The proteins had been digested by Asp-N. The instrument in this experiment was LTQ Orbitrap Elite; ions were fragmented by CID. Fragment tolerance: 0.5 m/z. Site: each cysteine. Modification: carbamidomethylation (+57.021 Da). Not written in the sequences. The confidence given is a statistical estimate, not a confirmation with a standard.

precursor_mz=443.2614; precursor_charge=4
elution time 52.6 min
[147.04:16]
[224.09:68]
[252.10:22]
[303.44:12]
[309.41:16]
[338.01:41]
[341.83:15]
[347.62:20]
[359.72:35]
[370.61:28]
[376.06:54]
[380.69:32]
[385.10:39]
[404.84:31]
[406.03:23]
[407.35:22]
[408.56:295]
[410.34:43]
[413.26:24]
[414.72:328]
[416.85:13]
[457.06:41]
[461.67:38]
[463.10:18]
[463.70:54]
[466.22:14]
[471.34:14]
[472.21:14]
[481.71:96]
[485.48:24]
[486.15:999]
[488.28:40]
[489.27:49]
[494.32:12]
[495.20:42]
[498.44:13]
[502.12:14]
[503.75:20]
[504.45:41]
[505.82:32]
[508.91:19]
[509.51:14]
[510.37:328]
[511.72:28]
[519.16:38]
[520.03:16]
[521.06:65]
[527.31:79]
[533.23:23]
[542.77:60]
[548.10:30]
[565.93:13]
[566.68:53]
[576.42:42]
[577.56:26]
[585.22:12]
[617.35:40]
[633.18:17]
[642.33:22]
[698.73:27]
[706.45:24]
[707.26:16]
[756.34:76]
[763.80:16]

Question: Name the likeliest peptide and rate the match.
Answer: DKRARLGKDIEEVLK (secure, 99%)

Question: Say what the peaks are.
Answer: 414.72 is y7-H2O 2+ or y7-NH3 2+; 488.28 is y4; 617.35 is y5; 706.45 is b12 2+